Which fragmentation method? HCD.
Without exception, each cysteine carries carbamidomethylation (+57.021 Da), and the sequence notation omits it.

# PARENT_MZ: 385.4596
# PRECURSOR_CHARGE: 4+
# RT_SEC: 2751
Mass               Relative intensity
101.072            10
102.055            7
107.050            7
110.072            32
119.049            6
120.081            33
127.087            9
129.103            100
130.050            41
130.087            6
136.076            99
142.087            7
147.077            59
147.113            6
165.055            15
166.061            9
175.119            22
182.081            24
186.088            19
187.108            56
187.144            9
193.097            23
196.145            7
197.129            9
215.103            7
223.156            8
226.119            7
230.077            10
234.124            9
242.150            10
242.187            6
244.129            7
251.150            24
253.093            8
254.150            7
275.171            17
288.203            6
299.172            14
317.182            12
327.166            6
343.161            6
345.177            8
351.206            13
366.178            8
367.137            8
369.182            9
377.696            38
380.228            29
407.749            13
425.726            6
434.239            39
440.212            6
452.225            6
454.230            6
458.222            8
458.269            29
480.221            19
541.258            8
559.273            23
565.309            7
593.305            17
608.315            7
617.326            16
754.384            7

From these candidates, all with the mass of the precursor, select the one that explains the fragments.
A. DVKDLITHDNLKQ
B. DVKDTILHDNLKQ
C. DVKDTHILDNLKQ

Selected: B, DVKDTILHDNLKQ.

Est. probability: 99%
Interpreted peaks: 147.077 = y1, 275.171 = y2, 617.326 = y5, 754.384 = y6, 377.696 = y6²⁺, 434.239 = y7²⁺, 215.103 = b2, 458.222 = b4, 559.273 = b5, 130.050 = y1-NH3, 369.182 = y6-NH3²⁺, 425.726 = y7-NH3²⁺, 440.212 = b4-H2O, 541.258 = b5-H2O, 187.108 = a2, 327.166 = internal KDT-H2O, 343.161 = internal DNL, 345.177 = internal KDT, 366.178 = internal LHD, 367.137 = internal HDN, 480.221 = internal LHDN, 101.072 = Imm-Q, 110.072 = Imm-H